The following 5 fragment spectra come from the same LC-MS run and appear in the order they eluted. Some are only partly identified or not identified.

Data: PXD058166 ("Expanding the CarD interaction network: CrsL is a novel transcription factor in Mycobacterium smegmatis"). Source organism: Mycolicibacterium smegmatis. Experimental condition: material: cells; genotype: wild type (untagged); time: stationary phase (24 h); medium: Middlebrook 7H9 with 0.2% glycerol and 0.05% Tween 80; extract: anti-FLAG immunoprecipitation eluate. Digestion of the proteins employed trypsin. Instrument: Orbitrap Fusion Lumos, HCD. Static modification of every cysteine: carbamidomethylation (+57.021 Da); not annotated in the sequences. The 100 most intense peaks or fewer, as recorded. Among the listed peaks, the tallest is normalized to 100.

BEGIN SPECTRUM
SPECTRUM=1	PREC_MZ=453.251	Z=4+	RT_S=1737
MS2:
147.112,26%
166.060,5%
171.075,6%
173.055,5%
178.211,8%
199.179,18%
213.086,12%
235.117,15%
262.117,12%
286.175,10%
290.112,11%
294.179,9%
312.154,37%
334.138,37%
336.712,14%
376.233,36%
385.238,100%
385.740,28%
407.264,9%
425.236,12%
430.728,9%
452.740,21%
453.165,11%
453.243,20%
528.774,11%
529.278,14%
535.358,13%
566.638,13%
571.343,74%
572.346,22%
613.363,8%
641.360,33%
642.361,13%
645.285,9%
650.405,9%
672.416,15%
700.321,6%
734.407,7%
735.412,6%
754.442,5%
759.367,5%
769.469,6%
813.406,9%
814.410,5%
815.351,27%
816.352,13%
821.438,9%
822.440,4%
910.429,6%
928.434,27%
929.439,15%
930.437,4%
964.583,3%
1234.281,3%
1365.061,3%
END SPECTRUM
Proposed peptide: LIREELGDDPHKLFK (99%)
Peak labels: 147.112 [y1], 294.179 [y2], 407.264 [y3], 535.358 [y4], 672.416 [y5], 336.712 [y5++], 769.469 [y6], 385.238 [y6++], 528.774 [y9++], 641.360 [b5], 754.442 [b6], 199.179 [a2], 613.363 [a5], 385.740 [y6++ 13C], 529.278 [y9++ 13C], 642.361 [b5 13C]

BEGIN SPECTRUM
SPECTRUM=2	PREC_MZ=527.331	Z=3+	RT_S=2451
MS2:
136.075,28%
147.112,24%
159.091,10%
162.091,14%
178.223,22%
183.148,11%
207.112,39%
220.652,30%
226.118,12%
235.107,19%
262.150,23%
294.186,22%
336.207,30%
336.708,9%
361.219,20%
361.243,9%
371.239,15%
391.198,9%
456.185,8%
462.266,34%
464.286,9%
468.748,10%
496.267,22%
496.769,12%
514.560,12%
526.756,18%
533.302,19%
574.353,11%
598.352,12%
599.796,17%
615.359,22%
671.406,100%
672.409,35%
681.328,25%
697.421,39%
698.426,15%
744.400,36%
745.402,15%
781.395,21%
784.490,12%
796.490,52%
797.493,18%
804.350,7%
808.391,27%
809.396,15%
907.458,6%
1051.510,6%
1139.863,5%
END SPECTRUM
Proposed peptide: LKEAGVVVIPSVGLAK (90%)
Peak labels: 147.112 [y1], 574.353 [y6], 671.406 [y7], 336.207 [y7++], 784.490 [y8], 598.352 [b6], 697.421 [b7], 796.490 [b8], 336.708 [y7++ 13C], 672.409 [y7 13C], 698.426 [b7 13C], 797.493 [b8 13C]
Looks chimeric with: IRTPFEYFDKGSMATVSR [z=4] - 262.150 [y2], 361.219 [y3], 371.239 [b3], 462.266 [y4], 533.302 [y5], 615.359 [b5], 744.400 [b6], 808.391 [y8], 907.458 [b7], 1051.510 [y10]

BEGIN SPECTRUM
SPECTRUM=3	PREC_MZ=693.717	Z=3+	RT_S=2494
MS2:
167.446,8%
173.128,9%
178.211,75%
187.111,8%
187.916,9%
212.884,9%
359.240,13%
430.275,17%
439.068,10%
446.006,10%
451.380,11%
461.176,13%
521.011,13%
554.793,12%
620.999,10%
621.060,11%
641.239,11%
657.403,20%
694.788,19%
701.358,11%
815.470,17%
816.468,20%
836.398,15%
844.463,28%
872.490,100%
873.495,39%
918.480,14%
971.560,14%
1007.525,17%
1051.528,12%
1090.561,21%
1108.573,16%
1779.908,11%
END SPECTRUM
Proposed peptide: ATVGRYPVYTVGSANIAALR (90%)
Peak labels: 359.240 [y3], 430.275 [y4], 657.403 [y6], 815.470 [y8], 872.490 [y9], 971.560 [y10], 844.463 [b8], 1007.525 [b9], 1108.573 [b10], 554.793 [b10++], 1090.561 [b10-H2O], 816.468 [a8], 873.495 [y9 13C]

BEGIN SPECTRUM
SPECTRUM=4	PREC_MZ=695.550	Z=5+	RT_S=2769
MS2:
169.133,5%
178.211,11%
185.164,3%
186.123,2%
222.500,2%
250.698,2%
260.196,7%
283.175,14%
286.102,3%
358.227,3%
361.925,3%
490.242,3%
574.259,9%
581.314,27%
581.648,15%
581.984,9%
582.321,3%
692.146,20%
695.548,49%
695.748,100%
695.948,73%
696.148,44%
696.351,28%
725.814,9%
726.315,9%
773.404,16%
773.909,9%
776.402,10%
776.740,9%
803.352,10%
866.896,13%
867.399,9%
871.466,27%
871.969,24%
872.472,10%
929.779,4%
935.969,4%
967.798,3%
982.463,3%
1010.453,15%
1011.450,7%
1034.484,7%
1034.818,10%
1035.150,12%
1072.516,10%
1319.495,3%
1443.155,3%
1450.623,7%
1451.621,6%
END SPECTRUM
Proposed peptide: [+42.0106]-SADYDRLFHSSEPGKPVDDATITVDRDAILK (90%)
Peak labels: 260.196 [y2], 358.227 [y6++], 773.404 [y14++], 871.466 [y16++], 581.314 [y16+++], 776.402 [y22+++], 1010.453 [b8], 574.259 [b9++], 1450.623 [b12], 725.814 [b12++], 866.896 [b15++], 1034.484 [b28+++], 982.463 [a8], 692.146 [precursor-NH3^5], 695.548 [precursor^5], 186.123 [int GK], 283.175 [int PGK], 581.648 [y16+++ 13C], 581.984 [y16+++ 13C2], 582.321 [y16+++ 13C3], 695.748 [precursor^5 13C], 695.948 [precursor^5 13C2], 696.148 [precursor^5 13C3], 726.315 [b12++ 13C], 773.909 [y14++ 13C], 776.740 [y22+++ 13C], 867.399 [b15++ 13C], 871.969 [y16++ 13C], 872.472 [y16++ 13C2], 1011.450 [b8 13C], 1034.818 [b28+++ 13C], 1035.150 [b28+++ 13C2], 1451.621 [b12 13C]

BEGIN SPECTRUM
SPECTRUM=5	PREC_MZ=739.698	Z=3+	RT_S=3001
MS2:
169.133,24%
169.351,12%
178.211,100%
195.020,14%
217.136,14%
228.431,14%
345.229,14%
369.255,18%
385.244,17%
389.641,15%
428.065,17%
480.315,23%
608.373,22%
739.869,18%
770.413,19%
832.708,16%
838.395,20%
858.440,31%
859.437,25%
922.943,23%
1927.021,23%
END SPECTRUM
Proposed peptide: LMGAGITSDAFHM[+15.9949]VAPAADGLR (55%) or something unlisted (45%)
Peak labels: 345.229 [y3], 770.413 [y8], 922.943 [y18++], 217.136 [a2]